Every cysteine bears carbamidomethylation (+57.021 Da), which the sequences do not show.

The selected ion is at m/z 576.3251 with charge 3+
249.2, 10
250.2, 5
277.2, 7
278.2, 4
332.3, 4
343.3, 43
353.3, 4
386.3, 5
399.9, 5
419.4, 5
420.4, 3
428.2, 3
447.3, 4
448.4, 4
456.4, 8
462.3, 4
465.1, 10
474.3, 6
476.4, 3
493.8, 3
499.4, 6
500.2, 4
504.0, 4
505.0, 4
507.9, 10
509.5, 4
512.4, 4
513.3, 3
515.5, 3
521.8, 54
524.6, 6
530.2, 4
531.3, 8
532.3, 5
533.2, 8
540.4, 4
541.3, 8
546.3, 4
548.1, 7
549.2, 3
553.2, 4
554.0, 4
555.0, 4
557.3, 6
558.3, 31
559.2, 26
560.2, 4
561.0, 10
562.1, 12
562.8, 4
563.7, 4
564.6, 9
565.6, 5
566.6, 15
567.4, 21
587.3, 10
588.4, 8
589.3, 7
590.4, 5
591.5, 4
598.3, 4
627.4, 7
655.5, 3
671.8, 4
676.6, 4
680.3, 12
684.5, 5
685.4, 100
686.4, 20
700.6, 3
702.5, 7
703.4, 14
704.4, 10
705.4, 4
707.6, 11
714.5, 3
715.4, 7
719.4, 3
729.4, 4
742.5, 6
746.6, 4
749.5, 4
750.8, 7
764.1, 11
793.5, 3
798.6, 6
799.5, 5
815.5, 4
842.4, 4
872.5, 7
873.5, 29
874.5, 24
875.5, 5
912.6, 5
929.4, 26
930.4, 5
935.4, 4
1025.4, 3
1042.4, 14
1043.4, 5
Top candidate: SLICLPMNLPGITVAK [0.99]
Monoisotopic mass: 1725.9521 Da
Precursor neutral mass: 1725.953 Da
Residues the ladder does not order: S1-L2, P6-M7, I12-K16
Identified fragments:
- 343.3: y7++
- 465.1: b8++
- 474.3: b4
- 521.8: b9++
- 531.3: y5
- 587.3: b5
- 588.4: y6
- 685.4: y7
- 686.4: y7 M+1
- 707.6: y13++
- 764.1: y14++
- 815.5: b7
- 912.6: y9
- 929.4: b8
- 930.4: b8 M+1
- 1042.4: b9
- 1043.4: b9 M+1

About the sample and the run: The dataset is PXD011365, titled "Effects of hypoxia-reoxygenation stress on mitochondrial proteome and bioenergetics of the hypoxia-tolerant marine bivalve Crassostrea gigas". This sample is of Magallana gigas origin. Sample conditions: material: gill mitochondria; extract: phosphoprotein-enriched mitochondrial proteins. Digest: trypsin. Dissociation method: CID. Fragment masses are of low resolution, good to about 0.5 m/z.